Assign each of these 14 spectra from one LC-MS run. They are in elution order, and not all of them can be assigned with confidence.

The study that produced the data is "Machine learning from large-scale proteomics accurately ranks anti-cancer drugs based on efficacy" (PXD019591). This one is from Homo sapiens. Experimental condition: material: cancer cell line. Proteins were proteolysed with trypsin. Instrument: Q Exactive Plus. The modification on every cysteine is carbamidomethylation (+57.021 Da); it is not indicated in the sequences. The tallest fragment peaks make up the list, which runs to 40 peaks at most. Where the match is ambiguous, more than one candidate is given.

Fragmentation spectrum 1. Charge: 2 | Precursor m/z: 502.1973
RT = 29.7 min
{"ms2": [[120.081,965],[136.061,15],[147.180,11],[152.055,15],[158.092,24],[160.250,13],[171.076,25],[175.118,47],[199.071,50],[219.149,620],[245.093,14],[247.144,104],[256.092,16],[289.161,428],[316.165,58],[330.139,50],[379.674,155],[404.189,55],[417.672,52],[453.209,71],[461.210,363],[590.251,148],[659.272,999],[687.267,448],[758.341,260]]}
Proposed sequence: FVS(ph)EGDGGR
Estimated confidence: 99%
Ion assignments:
* 120.081 = imm F
* 158.092 = y1-NH3
* 175.118 = y1
* 219.149 = a2
* 247.144 = b2
* 289.161 = y3
* 316.165 = b3-H3PO4
* 330.139 = y7-H3PO4++
* 379.674 = y8-H3PO4++
* 404.189 = y4
* 453.209 = parent-H3PO4++
* 461.210 = y5
* 590.251 = y6
* 659.272 = y7-H3PO4
* 758.341 = y8-H3PO4

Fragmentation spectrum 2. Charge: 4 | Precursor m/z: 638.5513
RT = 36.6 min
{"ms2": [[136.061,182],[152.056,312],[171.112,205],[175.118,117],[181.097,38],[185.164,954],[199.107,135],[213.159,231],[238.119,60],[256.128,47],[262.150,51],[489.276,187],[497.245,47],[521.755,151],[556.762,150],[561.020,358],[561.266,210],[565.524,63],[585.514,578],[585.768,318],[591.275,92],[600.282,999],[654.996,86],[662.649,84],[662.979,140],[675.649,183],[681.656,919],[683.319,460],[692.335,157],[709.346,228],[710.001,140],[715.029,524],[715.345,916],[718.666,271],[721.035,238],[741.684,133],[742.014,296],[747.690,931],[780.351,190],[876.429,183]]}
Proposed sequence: LVPTGPTHREPS(ph)PVRY(ph)DNLSR
Estimated confidence: 80%
Ion assignments:
* 175.118 = y1
* 185.164 = a2
* 213.159 = b2
* 238.119 = internal PTG-H2O
* 256.128 = internal PTG
* 262.150 = y2
* 489.276 = y4
* 585.514 = y19++++
* 585.768 = y19++++ M+1
* 591.275 = y9-H2O++
* 600.282 = y9++
* 683.319 = y11-H3PO4++
* 780.351 = y19+++

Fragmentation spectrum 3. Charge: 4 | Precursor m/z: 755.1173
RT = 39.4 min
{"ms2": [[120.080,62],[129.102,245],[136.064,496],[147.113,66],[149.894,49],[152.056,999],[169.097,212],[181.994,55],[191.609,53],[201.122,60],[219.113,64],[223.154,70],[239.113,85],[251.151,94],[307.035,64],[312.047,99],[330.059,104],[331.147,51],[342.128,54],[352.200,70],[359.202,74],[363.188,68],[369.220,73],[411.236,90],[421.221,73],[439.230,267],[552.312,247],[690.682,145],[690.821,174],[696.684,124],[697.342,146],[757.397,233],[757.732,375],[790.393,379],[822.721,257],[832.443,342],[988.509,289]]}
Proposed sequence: VTTHIPQT(ph)PVRPETPNRT(ph)PSATLSEK
Estimated confidence: 50%
Other candidates: VTTHIPQTPVRPET(ph)PNRT(ph)PSATLSEK - 20%; VTTHIPQT(ph)PVRPET(ph)PNRTPSATLSEK - 10%
Positional isomers that this scan does not fully resolve.
Ion assignments (best match):
* 129.102 = y1-H2O
* 147.113 = y1
* 201.122 = b2
* 352.200 = internal THI
* 363.188 = y3
* 411.236 = a4
* 421.221 = b4-H2O
* 439.230 = b4
* 552.312 = b5
* 690.821 = y12++
* 822.721 = y21+++
* 832.443 = y8

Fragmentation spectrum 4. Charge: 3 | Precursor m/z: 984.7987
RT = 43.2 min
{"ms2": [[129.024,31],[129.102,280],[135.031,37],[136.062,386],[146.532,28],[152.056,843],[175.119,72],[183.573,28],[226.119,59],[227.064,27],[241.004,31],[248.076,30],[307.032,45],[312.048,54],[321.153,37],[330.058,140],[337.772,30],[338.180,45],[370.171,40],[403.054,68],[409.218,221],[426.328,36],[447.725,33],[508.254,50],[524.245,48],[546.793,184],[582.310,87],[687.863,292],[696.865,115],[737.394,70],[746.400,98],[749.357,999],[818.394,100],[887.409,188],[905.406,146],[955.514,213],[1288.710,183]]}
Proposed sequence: KNQTALDALHAQTVSQTAASS(ph)PQDAYR
Estimated confidence: 80%
Other candidates: KNQTALDALHAQTVSQTAAS(ph)SPQDAYR - 10%
Positional isomers that this scan does not fully resolve.
Ion assignments (best match):
* 175.119 = y1
* 226.119 = b2-NH3
* 321.153 = y2-NH3
* 338.180 = y2
* 409.218 = y3
* 524.245 = y4
* 546.793 = b10++
* 582.310 = b11++
* 687.863 = b13-H2O++
* 696.865 = b13++
* 737.394 = b14-H2O++
* 746.400 = b14++
* 749.357 = y6
* 905.406 = y8-H3PO4
* 955.514 = b9

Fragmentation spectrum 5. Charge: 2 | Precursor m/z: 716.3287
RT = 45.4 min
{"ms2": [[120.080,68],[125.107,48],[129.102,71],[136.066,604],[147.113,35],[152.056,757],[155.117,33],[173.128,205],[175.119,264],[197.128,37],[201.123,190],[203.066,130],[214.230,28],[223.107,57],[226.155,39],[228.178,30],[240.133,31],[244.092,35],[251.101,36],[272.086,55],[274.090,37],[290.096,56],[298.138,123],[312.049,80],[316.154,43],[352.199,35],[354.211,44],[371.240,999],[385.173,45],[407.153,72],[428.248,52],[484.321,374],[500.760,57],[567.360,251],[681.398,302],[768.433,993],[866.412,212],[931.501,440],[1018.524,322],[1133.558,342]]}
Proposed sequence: LSDSYSNT(ph)LPVR
Estimated confidence: 95%
Ion assignments:
* 173.128 = a2
* 175.119 = y1
* 197.128 = internal PV
* 201.123 = b2
* 203.066 = internal SD
* 223.107 = internal SY-CO
* 251.101 = internal SY
* 272.086 = internal SDS-H2O
* 290.096 = internal SDS
* 298.138 = b3-H2O
* 316.154 = b3
* 354.211 = y3-NH3
* 371.240 = y3
* 385.173 = b4-H2O
* 484.321 = y4
* 567.360 = y5-H3PO4
* 681.398 = y6-H3PO4
* 768.433 = y7-H3PO4
* 866.412 = y7
* 931.501 = y8-H3PO4
* 1018.524 = y9-H3PO4
* 1133.558 = y10-H3PO4

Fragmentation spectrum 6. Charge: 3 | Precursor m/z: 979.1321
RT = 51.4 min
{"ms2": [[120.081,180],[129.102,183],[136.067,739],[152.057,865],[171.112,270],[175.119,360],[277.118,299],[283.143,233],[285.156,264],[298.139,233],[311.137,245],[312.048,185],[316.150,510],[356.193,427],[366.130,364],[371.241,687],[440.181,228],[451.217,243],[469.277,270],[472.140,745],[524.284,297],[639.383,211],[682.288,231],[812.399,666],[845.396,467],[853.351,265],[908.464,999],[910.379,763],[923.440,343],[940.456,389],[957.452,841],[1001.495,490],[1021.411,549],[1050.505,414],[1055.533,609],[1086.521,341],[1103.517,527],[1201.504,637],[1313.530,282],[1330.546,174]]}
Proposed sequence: VAVNALAVGEPGTAS(ph)KPAS(ph)PIGGPTQEEK
Estimated confidence: 40%
Other candidates: VAVNALAVGEPGT(ph)ASKPAS(ph)PIGGPTQEEK - 15%
Positional isomers that this scan does not fully resolve.
Ion assignments (best match):
* 129.102 = y1-H2O
* 171.112 = b2
* 639.383 = b7
* 845.396 = y8
* 940.456 = y9-H2O
* 957.452 = y19-H3PO4++
* 1050.505 = y21-H3PO4++
* 1055.533 = y10

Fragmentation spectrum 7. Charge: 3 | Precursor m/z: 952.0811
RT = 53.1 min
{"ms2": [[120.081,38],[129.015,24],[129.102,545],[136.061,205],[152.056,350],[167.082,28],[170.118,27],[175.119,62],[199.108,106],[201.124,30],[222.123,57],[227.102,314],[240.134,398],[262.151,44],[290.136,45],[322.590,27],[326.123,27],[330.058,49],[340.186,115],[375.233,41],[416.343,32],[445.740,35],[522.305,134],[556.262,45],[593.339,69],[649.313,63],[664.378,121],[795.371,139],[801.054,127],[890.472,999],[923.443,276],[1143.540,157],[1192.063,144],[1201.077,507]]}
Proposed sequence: EKPELS(ph)EPSHLNGPSS(ph)DPEAAFLSR
Estimated confidence: 20%
Other candidates: EKPELS(ph)EPSHLNGPS(ph)SDPEAAFLSR - 20%; EKPELSEPSHLNGPS(ph)S(ph)DPEAAFLSR - 15%; EKPELSEPS(ph)HLNGPSS(ph)DPEAAFLSR - 15%
Positional isomers that this scan does not fully resolve.
Ion assignments (best match):
* 120.081 = imm F
* 175.119 = y1
* 240.134 = b2-H2O
* 262.151 = y2
* 340.186 = internal PEL
* 375.233 = y3
* 445.740 = y8++
* 522.305 = y4
* 593.339 = y5
* 664.378 = y6
* 890.472 = y8

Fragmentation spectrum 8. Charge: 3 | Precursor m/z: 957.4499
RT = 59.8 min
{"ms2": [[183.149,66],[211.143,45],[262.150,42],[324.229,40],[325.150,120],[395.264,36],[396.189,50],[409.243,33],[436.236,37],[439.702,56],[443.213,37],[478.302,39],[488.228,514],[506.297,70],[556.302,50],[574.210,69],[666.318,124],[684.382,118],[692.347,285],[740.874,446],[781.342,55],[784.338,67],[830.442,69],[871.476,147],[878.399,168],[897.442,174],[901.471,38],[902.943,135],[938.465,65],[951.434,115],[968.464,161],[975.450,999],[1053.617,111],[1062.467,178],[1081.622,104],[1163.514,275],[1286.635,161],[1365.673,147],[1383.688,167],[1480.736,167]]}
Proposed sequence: AGSNEDPILAPS(ph)GTPPPTIPPDETFGGR
Estimated confidence: 55%
Other candidates: AGSNEDPILAPSGT(ph)PPPTIPPDETFGGR - 35%
Positional isomers that this scan does not fully resolve.
Ion assignments (best match):
* 183.149 = internal PI-CO
* 211.143 = internal PI
* 324.229 = internal PIL
* 325.150 = y6-NH3++
* 395.264 = internal PILA
* 409.243 = internal PPTI
* 439.702 = y8++
* 488.228 = y9++
* 506.297 = internal PPPTI
* 574.210 = b6
* 666.318 = y6
* 692.347 = y13++
* 740.874 = y14++
* 781.342 = y7
* 784.338 = b8
* 878.399 = y8
* 902.943 = y18-H3PO4++
* 938.465 = y19-H3PO4++
* 951.434 = parent-H2O+++
* 968.464 = b10
* 975.450 = y9
* 1286.635 = y12
* 1365.673 = y13-H2O
* 1383.688 = y13
* 1480.736 = y14

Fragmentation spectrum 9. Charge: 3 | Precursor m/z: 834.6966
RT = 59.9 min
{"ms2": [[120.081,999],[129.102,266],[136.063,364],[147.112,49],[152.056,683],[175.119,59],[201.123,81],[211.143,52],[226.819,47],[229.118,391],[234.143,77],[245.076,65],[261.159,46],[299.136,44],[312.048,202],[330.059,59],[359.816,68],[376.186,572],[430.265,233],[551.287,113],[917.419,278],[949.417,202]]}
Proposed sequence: LDFLPEMM(ox)VDHCSLNSS(ph)PVSK
Estimated confidence: 35%
Other candidates: LDFLPEM(ox)MVDHCSLNSS(ph)PVSK - 35%; LDFLPEM(ox)MVDHCSLNS(ph)SPVSK - 10%; LDFLPEM(ox)MVDHCS(ph)LNSSPVSK - 5%
Positional isomers that this scan does not fully resolve.
Ion assignments (best match):
* 120.081 = imm F
* 129.102 = y1-H2O
* 147.112 = y1
* 201.123 = a2
* 211.143 = internal LP
* 229.118 = b2
* 234.143 = y2
* 261.159 = internal FL
* 299.136 = y5++
* 376.186 = b3
* 430.265 = y4

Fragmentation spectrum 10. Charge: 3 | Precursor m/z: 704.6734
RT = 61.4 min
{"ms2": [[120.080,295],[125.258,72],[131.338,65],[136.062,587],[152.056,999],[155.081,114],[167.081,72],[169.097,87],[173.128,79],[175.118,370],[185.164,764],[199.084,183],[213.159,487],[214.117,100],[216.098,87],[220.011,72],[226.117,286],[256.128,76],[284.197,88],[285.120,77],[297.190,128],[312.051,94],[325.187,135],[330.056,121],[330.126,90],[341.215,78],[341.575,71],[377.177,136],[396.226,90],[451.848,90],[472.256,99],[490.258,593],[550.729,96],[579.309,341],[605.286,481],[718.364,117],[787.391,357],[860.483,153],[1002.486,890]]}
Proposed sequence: LVAAASPSAMLSQS(ph)LDLSDR
Estimated confidence: 85%
Ion assignments:
* 175.118 = y1
* 185.164 = a2
* 213.159 = b2
* 214.117 = internal AAA
* 216.098 = internal SQ
* 256.128 = internal ASP
* 284.197 = b3
* 377.177 = y3
* 472.256 = y4-H2O
* 490.258 = y4
* 550.729 = y9++
* 605.286 = y5
* 718.364 = y6
* 787.391 = y7-H3PO4
* 1002.486 = y9-H3PO4

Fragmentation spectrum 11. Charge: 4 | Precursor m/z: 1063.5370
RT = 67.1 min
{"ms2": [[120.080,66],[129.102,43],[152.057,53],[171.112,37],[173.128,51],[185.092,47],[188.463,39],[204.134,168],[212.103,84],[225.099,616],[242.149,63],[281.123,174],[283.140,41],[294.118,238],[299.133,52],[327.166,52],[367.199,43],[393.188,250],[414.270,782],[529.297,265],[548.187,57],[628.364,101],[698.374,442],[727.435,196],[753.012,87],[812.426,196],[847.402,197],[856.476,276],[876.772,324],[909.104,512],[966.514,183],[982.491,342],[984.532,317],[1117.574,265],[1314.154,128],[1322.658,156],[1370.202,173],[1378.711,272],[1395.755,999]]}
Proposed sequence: SHS(ph)VGGPLQNIDFTQRPFHGISTVSLPNSLQEVVDPLGK
Estimated confidence: 80%
Ion assignments:
* 120.080 = imm F
* 129.102 = y1-H2O
* 171.112 = internal GI
* 204.134 = y2
* 212.103 = internal PN
* 225.099 = b2
* 242.149 = internal LQ
* 281.123 = internal PNS-H2O
* 294.118 = b3-H3PO4
* 299.133 = internal PNS
* 393.188 = b4-H3PO4
* 414.270 = y4
* 529.297 = y5
* 548.187 = b5
* 628.364 = y6
* 698.374 = y13++
* 727.435 = y7
* 856.476 = y8
* 966.514 = y9-H2O
* 982.491 = b18-H3PO4++
* 984.532 = y9
* 1378.711 = y13-NH3
* 1395.755 = y13

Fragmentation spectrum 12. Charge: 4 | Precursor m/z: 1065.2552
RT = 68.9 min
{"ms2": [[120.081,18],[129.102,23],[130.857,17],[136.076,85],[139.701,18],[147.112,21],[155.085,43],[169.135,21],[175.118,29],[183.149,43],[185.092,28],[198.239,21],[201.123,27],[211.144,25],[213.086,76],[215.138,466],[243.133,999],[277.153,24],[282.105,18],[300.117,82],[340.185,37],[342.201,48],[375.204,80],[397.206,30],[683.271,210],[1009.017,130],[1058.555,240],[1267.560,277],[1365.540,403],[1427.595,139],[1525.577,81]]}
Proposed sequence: LEVPDSIESLQIHLASTQGPIEVYLCPEETETHS(ph)PMK
Estimated confidence: 45%
Other candidates: LEVPDSIESLQIHLASTQGPIEVYLCPEETET(ph)HSPMK - 5%; LEVPDSIESLQIHLASTQGPIEVYLCPEET(ph)ETHSPMK - 5%
Positional isomers that this scan does not fully resolve.
Ion assignments (best match):
* 129.102 = y1-H2O
* 136.076 = imm Y
* 147.112 = y1
* 183.149 = internal PI-CO
* 185.092 = internal PD-CO
* 201.123 = internal SI
* 211.144 = internal PI
* 213.086 = internal PD
* 215.138 = a2
* 243.133 = b2
* 277.153 = internal YL
* 300.117 = internal PDS
* 340.185 = internal PIE
* 342.201 = b3
* 375.204 = y3
* 397.206 = internal GPIE
* 683.271 = y11++
* 1058.555 = b20++
* 1267.560 = y11-H3PO4
* 1365.540 = y11
* 1427.595 = y12-H3PO4
* 1525.577 = y12

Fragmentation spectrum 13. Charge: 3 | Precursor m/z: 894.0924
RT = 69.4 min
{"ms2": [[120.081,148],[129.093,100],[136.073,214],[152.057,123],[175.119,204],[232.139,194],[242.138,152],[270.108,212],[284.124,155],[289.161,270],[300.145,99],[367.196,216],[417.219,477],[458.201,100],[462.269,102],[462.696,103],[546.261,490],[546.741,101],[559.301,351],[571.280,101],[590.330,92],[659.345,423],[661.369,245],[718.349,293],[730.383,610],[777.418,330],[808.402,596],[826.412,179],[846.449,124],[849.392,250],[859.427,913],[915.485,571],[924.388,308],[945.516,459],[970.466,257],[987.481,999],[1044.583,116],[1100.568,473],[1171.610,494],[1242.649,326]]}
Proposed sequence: PS(ph)SLLGAAM(ox)PASTSAAALQEALENAGR
Estimated confidence: 50%
Other candidates: PSS(ph)LLGAAM(ox)PASTSAAALQEALENAGR - 50%
Positional isomers that this scan does not fully resolve.
Ion assignments (best match):
* 175.119 = y1
* 232.139 = y2
* 367.196 = b4-H3PO4
* 417.219 = y4
* 546.261 = y5
* 659.345 = y6
* 730.383 = y7
* 826.412 = b9-H3PO4
* 859.427 = y8
* 924.388 = b9
* 970.466 = y9-NH3
* 987.481 = y9
* 1100.568 = y10
* 1171.610 = y11
* 1242.649 = y12

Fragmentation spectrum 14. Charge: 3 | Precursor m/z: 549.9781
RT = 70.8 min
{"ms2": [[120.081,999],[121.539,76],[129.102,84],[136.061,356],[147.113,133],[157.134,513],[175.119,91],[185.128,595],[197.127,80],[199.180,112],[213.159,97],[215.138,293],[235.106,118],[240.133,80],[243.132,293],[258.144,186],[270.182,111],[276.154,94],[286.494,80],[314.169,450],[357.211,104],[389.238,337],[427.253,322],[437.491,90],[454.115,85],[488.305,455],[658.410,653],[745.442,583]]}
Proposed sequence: ALEIITDFSGIVLEK
Estimated confidence: 99%
Ion assignments:
* 120.081 = imm F
* 129.102 = y1-H2O
* 147.113 = y1
* 157.134 = a2
* 185.128 = b2
* 197.127 = internal IT-H2O
* 213.159 = internal IV
* 215.138 = internal IT
* 235.106 = internal FS
* 243.132 = internal LE
* 258.144 = y2-H2O
* 270.182 = internal GIV
* 276.154 = y2
* 314.169 = b3
* 357.211 = internal SGIV
* 389.238 = y3
* 427.253 = b4
* 488.305 = y4
* 658.410 = y6
* 745.442 = y7